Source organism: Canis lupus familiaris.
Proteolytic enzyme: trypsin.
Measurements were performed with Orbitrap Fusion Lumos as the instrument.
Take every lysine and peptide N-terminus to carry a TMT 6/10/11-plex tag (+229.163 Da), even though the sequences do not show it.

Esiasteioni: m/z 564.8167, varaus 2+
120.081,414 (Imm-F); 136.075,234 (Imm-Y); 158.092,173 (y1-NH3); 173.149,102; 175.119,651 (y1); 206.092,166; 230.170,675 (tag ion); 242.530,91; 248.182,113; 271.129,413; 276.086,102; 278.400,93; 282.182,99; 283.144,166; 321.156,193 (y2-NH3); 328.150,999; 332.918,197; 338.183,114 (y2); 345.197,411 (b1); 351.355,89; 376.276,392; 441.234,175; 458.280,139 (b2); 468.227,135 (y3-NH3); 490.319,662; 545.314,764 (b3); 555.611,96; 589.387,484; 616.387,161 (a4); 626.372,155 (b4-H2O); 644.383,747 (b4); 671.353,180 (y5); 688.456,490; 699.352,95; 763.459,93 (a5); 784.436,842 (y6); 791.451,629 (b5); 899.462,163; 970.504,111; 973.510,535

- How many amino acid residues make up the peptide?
  7 residues long.

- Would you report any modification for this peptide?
  No, there is none to report.

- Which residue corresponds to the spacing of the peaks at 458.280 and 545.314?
  Observed 87.034, residue mass 87.032, matched to serine (S).

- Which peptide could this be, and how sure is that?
  1. DLSVFYR | 0.99

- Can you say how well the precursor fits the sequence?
  That is an error of +0.9 ppm, since the calculated m/z is 564.8162.

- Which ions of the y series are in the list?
  y1, y2, y5 and y6.

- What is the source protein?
  Inhibitor of Bruton tyrosine kinase (IBTK, A0A8C0Q9L4), residues 922 to 928 (not unique: other genes encoding it, 9).

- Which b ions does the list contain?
  b1, b2, b3, b4 and b5.